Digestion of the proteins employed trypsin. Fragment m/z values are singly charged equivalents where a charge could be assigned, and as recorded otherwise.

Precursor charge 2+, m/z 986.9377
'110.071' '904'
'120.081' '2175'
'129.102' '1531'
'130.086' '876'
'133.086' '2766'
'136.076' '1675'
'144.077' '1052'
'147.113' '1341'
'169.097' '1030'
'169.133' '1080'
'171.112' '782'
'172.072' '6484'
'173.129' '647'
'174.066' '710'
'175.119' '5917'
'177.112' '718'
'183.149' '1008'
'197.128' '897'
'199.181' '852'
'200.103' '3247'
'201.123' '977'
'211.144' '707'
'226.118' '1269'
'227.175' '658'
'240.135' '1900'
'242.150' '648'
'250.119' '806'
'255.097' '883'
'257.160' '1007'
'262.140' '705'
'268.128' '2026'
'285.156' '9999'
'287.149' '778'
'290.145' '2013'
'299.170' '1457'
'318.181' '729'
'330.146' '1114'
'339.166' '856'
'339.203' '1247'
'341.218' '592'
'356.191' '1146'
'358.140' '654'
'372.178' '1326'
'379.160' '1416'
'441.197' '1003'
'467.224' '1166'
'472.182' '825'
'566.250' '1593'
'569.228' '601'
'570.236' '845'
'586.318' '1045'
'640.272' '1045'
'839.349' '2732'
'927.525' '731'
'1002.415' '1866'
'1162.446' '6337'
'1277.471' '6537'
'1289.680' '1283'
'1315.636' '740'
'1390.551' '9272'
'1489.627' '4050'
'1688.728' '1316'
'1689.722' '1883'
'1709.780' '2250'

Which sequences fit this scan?
NGIAQVLDC(cam)YGSEFEDR (high, 99%)

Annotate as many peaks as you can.
285.156 = b3 | 1390.551 = y11 | 1277.471 = y10 | 172.072 = b2 | 1162.446 = y9 | 175.119 = y1 | 1489.627 = y12 | 200.103 = int. AQ | 839.349 = y7 | 120.081 = Imm-F | 268.128 = b3-NH3 | 290.145 = y2 | 1689.722 = y14 isotope | 1002.415 = y8 | 136.076 = Imm-Y | 566.250 = y4 | 299.170 = int. AQV | 1688.728 = y14 | 467.224 = b5-NH3 | 356.191 = b4 | 144.077 = a2 | 257.160 = a3 | 339.166 = b4-NH3 | 171.112 = int. GI | 242.150 = int. GIA | 341.218 = int. QVL

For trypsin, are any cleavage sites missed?
No missed sites.

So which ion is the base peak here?
The peak at m/z 285.156 belongs to b3, i.e. the first 3 residues (NGI), charge 1+.

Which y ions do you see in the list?
y1, y2, y4, y7, y8, y9, y10, y11, y12 and y14.